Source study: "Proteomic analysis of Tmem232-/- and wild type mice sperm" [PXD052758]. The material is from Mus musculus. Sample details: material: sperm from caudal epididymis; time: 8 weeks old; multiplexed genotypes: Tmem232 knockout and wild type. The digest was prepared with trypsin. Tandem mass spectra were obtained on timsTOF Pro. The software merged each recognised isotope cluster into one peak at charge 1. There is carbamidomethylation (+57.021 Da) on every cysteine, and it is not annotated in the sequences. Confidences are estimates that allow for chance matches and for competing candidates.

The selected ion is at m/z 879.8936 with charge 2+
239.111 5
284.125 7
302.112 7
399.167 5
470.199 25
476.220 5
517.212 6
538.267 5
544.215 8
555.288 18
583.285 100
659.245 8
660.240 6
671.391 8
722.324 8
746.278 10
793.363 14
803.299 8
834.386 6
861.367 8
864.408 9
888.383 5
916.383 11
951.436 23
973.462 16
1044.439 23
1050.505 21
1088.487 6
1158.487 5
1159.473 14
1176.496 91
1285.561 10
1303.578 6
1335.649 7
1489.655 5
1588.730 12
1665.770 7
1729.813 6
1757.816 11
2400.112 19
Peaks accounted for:
  1176.496 y11
  302.112 b2 +WD
  399.167 b3 +P
  470.199 b4 +A
  583.285 b5 +I
  1158.487 y11-H2O
  1159.473 y11-NH3
  555.288 a5
  284.125 int DPA
  544.215 int PSCQA
  659.245 int PSCQAD
Sequence: WDPAIPSCQADSGLQN
P(correct): 85%
Other possibilities: something unlisted, 15%
Theoretical neutral mass: 1757.7679 Da; Mass error: +2.7 ppm; Intensity explained: 50%; Protein: Zona pellucida sperm-binding protein 3 receptor (Zp3r, Q60736); Taxon: Mus musculus; Neutral mass: 1757.773 Da